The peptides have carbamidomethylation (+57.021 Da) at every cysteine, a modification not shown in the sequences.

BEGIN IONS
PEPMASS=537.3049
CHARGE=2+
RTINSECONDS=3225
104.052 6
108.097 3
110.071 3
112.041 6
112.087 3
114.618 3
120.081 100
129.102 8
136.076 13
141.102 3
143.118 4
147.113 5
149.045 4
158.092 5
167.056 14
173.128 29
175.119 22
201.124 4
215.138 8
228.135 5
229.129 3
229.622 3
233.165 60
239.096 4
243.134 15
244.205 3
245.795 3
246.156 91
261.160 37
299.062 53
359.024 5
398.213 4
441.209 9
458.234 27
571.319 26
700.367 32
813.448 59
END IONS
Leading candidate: LFLEIPDAR (confidence 0.99)
Modified residues: none
Formula: C50H80N12O14
Calculated monoisotopic mass: 1072.5917 Da
Bond coverage: 6 of 8
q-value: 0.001
Protein: TPR domain-containing protein (ispG, S6A4S4)
Residues: 176-184
Order not shown by the fragments: L1-F2, P6-D7
Peak annotations:
175.119,y(1)
246.156,y(2)
458.234,y(4)
229.622,y(4)^2+
571.319,y(5)
700.367,y(6)
813.448,y(7)
261.160,b(2)
158.092,y(1)-NH3
229.129,y(2)-NH3
441.209,y(4)-NH3
233.165,a(2)
215.138,LE-CO internal
243.134,LE internal
112.087,immonium R-NH3
120.081,immonium F

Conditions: Sample conditions: organism: Treponema pedis; material: cell pellet. Digestion protease: trypsin. Analysis was carried out on Q Exactive.